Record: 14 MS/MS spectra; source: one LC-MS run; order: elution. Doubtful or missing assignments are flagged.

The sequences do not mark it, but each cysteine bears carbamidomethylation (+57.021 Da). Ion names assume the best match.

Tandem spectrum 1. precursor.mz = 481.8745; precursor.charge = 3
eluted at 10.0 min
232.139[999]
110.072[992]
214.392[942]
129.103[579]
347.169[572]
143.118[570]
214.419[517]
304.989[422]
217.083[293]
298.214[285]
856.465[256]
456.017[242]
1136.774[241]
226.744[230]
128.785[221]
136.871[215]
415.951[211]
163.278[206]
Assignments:
y2	232.139
y3	347.169
a2	217.083
Imm-H	110.072
Proposed sequence: DEHTQDAGDKDGR
How sure: low, 60%
Also possible: anything else (low, 40%)

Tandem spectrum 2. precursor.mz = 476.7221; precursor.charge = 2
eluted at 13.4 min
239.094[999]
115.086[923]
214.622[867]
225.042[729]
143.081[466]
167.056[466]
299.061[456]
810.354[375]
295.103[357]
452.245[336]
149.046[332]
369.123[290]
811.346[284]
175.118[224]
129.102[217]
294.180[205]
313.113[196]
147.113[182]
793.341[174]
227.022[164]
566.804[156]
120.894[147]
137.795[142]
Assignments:
y1	147.113
y2	294.180
y4	452.245
y7	810.354
b2	143.081
y1-H2O	129.102
y7-NH3	793.341
a2	115.086
Proposed sequence: AANEDGTFK
How sure: high, 99%
Modified residues: none
Chemical formula: C40H61N11O16
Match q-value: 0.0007
Protein's organism: Mycobacterium tuberculosis

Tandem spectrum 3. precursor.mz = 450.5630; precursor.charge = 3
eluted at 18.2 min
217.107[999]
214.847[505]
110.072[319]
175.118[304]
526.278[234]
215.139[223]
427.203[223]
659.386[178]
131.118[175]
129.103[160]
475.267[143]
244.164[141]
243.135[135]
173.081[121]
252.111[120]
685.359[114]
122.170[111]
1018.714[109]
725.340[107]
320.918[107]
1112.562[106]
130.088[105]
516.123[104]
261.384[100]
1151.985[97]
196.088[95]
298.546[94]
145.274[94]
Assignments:
y1	175.118
y3	427.203
y4	526.278
b2	252.111
b7	725.340
Imm-H	110.072
Proposed sequence: HNVTMAAVVHDR
How sure: fairly high, 90%
Modified residues: none
Chemical formula: C56H92N20O17S
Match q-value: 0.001
Protein's organism: Mycobacterium tuberculosis

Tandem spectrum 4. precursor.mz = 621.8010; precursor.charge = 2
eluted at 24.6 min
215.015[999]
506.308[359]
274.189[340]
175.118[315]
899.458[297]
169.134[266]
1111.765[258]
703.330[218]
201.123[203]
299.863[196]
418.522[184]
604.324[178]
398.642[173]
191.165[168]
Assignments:
y1	175.118
y2	274.189
y6	703.330
y8	899.458
a2	201.123
Proposed sequence: EVDPVANEDVR
How sure: fairly high, 90%
Modified residues: none
Chemical formula: C51H83N15O21
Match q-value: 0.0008
Protein's organism: Mycobacterium tuberculosis

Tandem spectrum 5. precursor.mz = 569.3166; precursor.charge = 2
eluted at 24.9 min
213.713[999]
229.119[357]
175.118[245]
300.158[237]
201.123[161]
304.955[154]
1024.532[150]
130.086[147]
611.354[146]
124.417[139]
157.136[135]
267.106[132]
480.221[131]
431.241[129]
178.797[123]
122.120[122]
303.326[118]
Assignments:
y5	611.354
y9	1024.532
b2	229.119
b3	300.158
y1-NH3	130.086
a2	201.123
internal NVHE	480.221
Proposed sequence: LDALNVHEVK
How sure: fairly high, 90%
Modified residues: none
Chemical formula: C50H84N14O16
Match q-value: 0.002
Protein's organism: Mycobacterium tuberculosis

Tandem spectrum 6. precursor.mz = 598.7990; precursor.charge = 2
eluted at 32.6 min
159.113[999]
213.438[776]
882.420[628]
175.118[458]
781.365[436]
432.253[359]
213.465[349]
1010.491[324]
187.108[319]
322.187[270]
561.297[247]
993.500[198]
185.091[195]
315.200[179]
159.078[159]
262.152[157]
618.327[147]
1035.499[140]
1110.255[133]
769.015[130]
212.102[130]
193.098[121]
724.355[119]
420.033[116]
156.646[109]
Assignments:
y1	175.118
y2	262.152
y4	432.253
y5	561.297
y6	724.355
y8	882.420
y9	1010.491
b2	187.108
a2	159.113
Proposed sequence: SVQTGYEGLSR
How sure: high, 99%
Modified residues: none
Chemical formula: C50H81N15O19
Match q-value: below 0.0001
Protein's organism: Mycobacterium tuberculosis

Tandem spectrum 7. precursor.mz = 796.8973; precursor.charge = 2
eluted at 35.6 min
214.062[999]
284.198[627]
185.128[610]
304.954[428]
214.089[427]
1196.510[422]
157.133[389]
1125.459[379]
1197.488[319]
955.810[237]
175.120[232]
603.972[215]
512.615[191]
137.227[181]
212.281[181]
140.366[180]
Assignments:
y1	175.120
y10	1125.459
y11	1196.510
b2	185.128
b3	284.198
a2	157.133
Proposed sequence: ALVIACNSASSACLR
How sure: fairly high, 90%
Modified residues: only the fixed ones
Chemical formula: C64H113N21O22S2
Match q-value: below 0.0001
Protein's organism: Mycobacterium tuberculosis

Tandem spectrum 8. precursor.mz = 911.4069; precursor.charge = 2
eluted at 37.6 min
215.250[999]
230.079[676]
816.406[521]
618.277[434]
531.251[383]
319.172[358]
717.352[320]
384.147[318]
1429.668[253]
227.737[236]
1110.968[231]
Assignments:
y3	319.172
y5	531.251
y6	618.277
y7	717.352
y14	1429.668
b2	230.079
Proposed sequence: DNYPDGNMVVVSPDSGR
How sure: fairly high, 90%
Modified residues: none
Chemical formula: C75H116N22O29S
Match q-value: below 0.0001
Protein's organism: Mycobacterium tuberculosis

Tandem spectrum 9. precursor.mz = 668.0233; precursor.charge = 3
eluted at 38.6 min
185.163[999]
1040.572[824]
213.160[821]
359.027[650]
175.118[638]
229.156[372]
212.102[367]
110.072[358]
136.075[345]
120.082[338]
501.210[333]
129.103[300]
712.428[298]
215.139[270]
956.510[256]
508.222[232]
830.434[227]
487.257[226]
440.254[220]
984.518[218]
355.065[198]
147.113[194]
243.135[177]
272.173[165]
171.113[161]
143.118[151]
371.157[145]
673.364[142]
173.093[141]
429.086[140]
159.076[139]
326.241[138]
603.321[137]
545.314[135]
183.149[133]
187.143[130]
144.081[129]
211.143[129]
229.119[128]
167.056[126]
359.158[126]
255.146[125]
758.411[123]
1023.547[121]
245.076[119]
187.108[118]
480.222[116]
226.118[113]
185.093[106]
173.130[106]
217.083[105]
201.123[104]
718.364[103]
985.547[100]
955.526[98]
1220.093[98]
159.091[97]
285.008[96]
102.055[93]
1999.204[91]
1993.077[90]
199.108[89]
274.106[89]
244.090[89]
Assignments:
y1	175.118
y4	487.257
y7	830.434
y9	1040.572
b2	213.160
b3	326.241
b14(2+)	758.411
y9-NH3	1023.547
a2	185.163
internal PSAD	371.157
Imm-E	102.055
Imm-H	110.072
Proposed sequence: IVLEPSADHPITIEPTNR
How sure: fairly high, 90%
Modified residues: none
Chemical formula: C88H144N24O29
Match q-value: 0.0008
Protein's organism: Mycobacterium tuberculosis

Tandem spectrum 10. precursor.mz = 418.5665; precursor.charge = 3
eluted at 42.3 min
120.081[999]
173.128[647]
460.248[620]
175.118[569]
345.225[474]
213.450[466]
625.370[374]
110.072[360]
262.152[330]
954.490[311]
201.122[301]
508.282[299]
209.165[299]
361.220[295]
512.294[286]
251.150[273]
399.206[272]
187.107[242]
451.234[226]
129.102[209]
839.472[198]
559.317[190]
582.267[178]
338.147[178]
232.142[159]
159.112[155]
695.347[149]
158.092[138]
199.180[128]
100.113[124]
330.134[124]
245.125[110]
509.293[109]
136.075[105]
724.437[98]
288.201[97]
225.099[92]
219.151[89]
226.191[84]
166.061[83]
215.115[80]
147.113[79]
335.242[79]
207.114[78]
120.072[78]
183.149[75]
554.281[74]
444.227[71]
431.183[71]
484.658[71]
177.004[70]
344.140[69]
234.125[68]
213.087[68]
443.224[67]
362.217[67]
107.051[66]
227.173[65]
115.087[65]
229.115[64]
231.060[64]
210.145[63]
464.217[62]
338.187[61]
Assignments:
y1	175.118
y2	262.152
y3	399.206
y4	512.294
y5	625.370
y6	724.437
y7	839.472
y8	954.490
b2	187.107
y1-NH3	158.092
y2-NH3	245.125
a2	159.112
Imm-H	110.072
Proposed sequence: VSIDDVLIHSR
How sure: high, 99%
Modified residues: none
Chemical formula: C54H92N16O18
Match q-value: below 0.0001
Protein's organism: Mycobacterium tuberculosis

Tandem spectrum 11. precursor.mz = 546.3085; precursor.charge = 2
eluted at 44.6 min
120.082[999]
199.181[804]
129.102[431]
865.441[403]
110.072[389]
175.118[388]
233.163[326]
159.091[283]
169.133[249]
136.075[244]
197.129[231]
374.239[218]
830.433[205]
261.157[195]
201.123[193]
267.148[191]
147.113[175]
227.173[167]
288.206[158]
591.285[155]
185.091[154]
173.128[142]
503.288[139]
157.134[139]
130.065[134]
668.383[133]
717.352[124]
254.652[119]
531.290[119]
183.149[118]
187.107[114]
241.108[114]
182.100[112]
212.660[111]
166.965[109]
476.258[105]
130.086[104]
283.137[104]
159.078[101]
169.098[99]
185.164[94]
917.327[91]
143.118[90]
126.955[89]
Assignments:
y1	147.113
y3	261.157
y4	374.239
y5	503.288
y9	865.441
b2	227.173
y1-H2O	129.102
y1-NH3	130.086
y2-NH3	187.107
a2	199.181
Imm-F	120.082
Proposed sequence: LIGFSAELGGK
How sure: high, 99%
Modified residues: none
Chemical formula: C50H82N12O15
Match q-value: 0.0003
Protein's organism: Mycobacterium tuberculosis

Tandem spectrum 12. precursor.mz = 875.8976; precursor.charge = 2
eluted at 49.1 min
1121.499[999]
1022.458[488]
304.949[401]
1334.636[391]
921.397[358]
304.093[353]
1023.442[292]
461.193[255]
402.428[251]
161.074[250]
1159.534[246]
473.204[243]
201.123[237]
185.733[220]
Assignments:
y9	921.397
y9(2+)	461.193
y10	1022.458
y11	1121.499
y13	1334.636
b3	304.093
a2	161.074
internal VT	201.123
Proposed sequence: GMDINVVTSAATDDEGR
How sure: fairly high, 90%
Modified residues: none
Chemical formula: C69H115N21O30S
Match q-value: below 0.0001
Protein's organism: Mycobacterium tuberculosis

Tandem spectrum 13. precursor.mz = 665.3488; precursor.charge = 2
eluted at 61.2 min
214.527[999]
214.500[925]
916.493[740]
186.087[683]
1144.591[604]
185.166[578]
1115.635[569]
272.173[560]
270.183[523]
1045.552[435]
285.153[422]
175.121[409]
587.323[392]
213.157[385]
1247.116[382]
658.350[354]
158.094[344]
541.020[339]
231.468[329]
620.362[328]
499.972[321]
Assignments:
y1	175.121
y2	272.173
y8	916.493
y9	1045.552
y10	1144.591
b2	186.087
b3	285.153
a2	158.094
Proposed sequence: NAVEGFLNNVPR
How sure: fairly high, 90%
Modified residues: none
Chemical formula: C58H92N18O18
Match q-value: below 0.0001
Protein's organism: Mycobacterium tuberculosis

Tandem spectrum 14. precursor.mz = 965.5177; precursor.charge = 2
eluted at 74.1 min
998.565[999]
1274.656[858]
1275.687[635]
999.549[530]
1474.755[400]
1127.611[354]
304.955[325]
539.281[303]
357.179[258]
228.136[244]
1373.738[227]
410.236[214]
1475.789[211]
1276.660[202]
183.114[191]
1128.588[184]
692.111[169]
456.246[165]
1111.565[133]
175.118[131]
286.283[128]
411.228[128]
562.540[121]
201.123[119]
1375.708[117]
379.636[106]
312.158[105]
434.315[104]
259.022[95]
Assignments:
y1	175.118
y10	998.565
y11	1127.611
y12	1274.656
y13	1373.738
b3	228.136
b4	357.179
b5	456.246
b6-H2O	539.281
internal VT-H2O	183.114
internal VT	201.123
Proposed sequence: AGVEVTVFEPAEALITAGR
How sure: fairly high, 90%
Modified residues: none
Chemical formula: C86H140N22O28
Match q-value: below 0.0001
Protein's organism: Mycobacterium tuberculosis

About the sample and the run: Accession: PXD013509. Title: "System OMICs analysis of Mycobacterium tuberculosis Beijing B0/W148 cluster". organism=Mycobacterium tuberculosis. The sample: material: cells; medium: Middlebrook 7H9 with OADC; extract: whole-cell lysate, in-gel trypsin digest. Enzyme used for proteolysis: trypsin. The instrument in this experiment was Q Exactive.